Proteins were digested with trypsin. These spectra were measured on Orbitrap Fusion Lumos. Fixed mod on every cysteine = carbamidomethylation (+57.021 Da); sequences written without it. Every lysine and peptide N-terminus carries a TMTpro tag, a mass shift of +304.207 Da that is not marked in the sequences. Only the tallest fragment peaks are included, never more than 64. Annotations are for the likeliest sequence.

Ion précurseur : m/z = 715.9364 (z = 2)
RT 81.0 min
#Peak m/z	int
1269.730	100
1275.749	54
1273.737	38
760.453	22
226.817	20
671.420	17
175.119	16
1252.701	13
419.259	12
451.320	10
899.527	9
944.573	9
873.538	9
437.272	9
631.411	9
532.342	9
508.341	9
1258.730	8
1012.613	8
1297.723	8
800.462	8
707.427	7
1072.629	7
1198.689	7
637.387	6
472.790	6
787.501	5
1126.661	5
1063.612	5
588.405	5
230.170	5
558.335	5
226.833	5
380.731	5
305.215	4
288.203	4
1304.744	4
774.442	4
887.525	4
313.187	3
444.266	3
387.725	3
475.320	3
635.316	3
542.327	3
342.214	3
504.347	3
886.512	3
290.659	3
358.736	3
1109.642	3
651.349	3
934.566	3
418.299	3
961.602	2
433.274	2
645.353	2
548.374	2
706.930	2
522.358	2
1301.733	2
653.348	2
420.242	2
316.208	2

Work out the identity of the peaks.
175.119: y1
305.215: cleaved tag
313.187: internal LAQ
342.214: y3-NH3
419.259: b1
504.347: a2
532.342: b2
558.335: y5
631.411: b3
671.420: y6
706.930: p-H2O^2+
707.427: p-NH3^2+
760.453: b4
800.462: y7
873.538: b5
899.527: y8
944.573: b6
1012.613: y9
1072.629: b7

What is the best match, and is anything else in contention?
NLVELAQLAR (99%)
Likely interfering peptide: LGIQAFEPVLHEGK, charge 3, m/z 716.09; its peaks: y1 451.320, b2 475.320, y2 508.341, b3 588.405, y3 637.387, y4 774.442, b5 787.501, y5 887.525, b6 934.566, b7 1063.612